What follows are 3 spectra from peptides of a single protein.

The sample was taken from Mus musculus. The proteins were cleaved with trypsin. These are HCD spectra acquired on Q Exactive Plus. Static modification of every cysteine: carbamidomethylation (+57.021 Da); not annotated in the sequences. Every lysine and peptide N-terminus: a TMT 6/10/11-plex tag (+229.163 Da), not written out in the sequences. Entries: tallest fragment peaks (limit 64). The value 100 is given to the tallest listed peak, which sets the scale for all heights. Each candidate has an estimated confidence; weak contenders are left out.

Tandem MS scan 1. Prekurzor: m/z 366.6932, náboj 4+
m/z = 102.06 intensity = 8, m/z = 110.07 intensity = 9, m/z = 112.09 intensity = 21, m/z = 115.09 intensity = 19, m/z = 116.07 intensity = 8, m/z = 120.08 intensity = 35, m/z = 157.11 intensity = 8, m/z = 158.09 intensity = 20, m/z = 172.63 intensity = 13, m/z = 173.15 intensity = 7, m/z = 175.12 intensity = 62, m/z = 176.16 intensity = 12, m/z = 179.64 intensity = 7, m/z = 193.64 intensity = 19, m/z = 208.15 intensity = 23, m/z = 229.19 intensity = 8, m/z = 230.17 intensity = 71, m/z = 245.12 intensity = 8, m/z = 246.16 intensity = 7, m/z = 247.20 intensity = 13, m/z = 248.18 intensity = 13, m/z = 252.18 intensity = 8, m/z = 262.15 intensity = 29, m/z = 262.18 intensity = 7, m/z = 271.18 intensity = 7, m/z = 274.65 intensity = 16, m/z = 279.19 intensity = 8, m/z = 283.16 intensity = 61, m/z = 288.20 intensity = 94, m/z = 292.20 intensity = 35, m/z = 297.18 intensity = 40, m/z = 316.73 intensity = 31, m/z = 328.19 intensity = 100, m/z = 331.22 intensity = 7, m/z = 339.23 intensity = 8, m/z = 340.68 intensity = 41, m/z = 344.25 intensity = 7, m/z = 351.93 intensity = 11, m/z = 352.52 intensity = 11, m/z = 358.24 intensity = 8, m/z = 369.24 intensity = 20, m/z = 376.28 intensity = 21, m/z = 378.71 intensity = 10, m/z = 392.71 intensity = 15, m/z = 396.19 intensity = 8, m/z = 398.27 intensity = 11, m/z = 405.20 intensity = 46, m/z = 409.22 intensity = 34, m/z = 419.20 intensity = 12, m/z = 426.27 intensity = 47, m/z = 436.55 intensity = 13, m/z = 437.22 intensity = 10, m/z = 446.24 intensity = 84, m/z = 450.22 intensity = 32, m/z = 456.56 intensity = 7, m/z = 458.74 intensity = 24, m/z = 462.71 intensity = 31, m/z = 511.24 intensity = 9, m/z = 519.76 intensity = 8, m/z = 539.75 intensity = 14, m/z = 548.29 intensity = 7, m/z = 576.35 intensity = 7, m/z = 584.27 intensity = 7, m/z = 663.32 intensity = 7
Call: RGPDEDRFSR - high, 99%
Labelled peaks: E immonium = 102.06, R-NH3 immonium = 112.09, F immonium = 120.08, y(1)-H2O = 157.11, y(1)-NH3 = 158.09, y(1) = 175.12, b(1)++ = 193.64, cleaved tag = 230.17, y(2)-NH3 = 245.12, y(2) = 262.15, y(4)-NH3++ = 274.65, y(4)++ = 283.16, b(4)++ = 328.19, y(5)++ = 340.68, b(7)+++ = 352.52, b(5)++ = 392.71, y(6)-H2O++ = 396.19, y(6)++ = 405.20, y(3) = 409.22, internal-DRF = 419.20, b(2)-NH3 = 426.27, b(6)++ = 450.22, y(7)++ = 462.71, y(8)++ = 511.24, b(7)-NH3++ = 519.76, y(9)++ = 539.75, y(4)-NH3 = 548.29, y(5)-NH3 = 663.32

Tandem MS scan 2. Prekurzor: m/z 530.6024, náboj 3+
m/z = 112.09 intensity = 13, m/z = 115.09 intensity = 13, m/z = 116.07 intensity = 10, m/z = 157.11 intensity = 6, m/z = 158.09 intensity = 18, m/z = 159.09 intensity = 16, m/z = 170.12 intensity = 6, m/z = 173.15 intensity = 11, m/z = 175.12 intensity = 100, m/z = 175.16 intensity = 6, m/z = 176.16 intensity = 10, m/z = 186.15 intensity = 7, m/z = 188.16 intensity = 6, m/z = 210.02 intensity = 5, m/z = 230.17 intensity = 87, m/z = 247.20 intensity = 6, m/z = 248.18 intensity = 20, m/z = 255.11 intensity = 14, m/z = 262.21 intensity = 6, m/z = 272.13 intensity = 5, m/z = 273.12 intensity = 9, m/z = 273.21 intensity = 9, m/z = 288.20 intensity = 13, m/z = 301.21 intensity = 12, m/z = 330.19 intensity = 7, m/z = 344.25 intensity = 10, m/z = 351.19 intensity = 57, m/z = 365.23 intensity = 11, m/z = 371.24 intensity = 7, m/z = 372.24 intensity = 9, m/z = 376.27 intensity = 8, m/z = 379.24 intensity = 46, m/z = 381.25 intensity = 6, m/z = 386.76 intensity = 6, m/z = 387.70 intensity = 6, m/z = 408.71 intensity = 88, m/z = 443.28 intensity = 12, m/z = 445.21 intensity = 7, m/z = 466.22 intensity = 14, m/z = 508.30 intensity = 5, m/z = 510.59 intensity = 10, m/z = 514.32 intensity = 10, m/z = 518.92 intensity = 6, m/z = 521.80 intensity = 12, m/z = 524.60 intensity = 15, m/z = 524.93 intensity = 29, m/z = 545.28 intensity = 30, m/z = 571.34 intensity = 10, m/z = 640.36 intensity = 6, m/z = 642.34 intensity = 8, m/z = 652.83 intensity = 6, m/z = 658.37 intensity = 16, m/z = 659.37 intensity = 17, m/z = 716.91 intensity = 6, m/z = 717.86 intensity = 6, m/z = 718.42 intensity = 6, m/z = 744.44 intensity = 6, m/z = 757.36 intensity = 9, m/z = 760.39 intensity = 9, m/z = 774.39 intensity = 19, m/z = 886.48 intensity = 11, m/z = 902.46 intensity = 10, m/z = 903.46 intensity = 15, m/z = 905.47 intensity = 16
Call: RGTDDDRPSWR - high, 99%
Labelled peaks: R-NH3 immonium = 112.09, y(1)-H2O = 157.11, y(1)-NH3 = 158.09, W immonium = 159.09, y(1) = 175.12, cleaved tag = 230.17, internal-DR = 272.13, b(4)++ = 330.19, y(5)++ = 351.19, b(5)++ = 387.70, y(6)++ = 408.71, b(6)++ = 445.21, y(7)++ = 466.22, p-H2O+++ = 524.60, p-NH3+++ = 524.93, y(4) = 545.28, b(4)-NH3 = 642.34, b(4) = 659.37, b(5)-NH3 = 757.36, b(5) = 774.39

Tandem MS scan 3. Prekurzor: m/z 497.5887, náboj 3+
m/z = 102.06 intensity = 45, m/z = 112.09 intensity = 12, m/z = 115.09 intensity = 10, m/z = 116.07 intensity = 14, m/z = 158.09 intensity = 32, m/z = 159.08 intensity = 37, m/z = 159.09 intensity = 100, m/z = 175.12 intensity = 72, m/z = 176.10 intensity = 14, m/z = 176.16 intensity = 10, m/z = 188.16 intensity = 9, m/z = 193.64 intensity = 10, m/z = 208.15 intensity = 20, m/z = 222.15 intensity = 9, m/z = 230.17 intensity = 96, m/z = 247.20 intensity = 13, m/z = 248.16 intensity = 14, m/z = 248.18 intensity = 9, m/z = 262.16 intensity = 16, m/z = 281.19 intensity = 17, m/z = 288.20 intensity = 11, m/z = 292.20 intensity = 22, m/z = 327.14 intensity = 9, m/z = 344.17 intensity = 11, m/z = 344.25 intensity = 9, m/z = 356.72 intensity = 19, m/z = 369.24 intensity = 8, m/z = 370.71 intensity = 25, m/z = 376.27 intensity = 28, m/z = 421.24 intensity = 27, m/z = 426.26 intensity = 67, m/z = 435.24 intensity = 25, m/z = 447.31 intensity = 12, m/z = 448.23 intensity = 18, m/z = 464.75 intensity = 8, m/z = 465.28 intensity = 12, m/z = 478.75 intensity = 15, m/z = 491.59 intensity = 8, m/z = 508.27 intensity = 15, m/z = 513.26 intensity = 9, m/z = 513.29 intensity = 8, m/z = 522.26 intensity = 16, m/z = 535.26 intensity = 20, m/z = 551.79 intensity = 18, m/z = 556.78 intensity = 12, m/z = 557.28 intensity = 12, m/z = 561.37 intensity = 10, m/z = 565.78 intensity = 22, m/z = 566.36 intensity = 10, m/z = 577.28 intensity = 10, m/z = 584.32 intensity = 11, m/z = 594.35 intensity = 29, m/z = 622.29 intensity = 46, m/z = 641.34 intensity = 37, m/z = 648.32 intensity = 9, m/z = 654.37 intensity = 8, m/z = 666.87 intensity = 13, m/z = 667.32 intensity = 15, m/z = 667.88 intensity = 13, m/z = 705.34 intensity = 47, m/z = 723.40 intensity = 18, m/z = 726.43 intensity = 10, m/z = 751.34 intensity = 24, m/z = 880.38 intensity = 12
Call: RGPAEESSSWR - high, 99%
Labelled peaks: E immonium = 102.06, R-NH3 immonium = 112.09, y(1)-NH3 = 158.09, W immonium = 159.09, y(1) = 175.12, b(1)++ = 193.64, b(2)++ = 222.15, cleaved tag = 230.17, b(3)-NH3++ = 262.16, y(2)-NH3 = 344.17, b(5)++ = 370.71, b(2)-NH3 = 426.26, b(6)++ = 435.24, y(3) = 448.23, b(7)++ = 478.75, p-H2O+++ = 491.59, b(8)-H2O++ = 513.26, b(8)++ = 522.26, y(4) = 535.26, b(9)-H2O++ = 556.78, b(9)-H2O++ isotope = 557.28, b(9)++ = 565.78, b(4)-NH3 = 594.35, y(5) = 622.29, b(5)-NH3 = 723.40, y(6) = 751.34, y(7) = 880.38

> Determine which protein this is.
Eukaryotic translation initiation factor 3 subunit A (Eif3a, P23116).

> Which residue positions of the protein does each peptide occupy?
RGPDEDRFSR (970-979), RGTDDDRPSWR (980-990), RGPAEESSSWR (1211-1221).

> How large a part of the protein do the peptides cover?
Coverage: 32 of 1344 residues, 2%.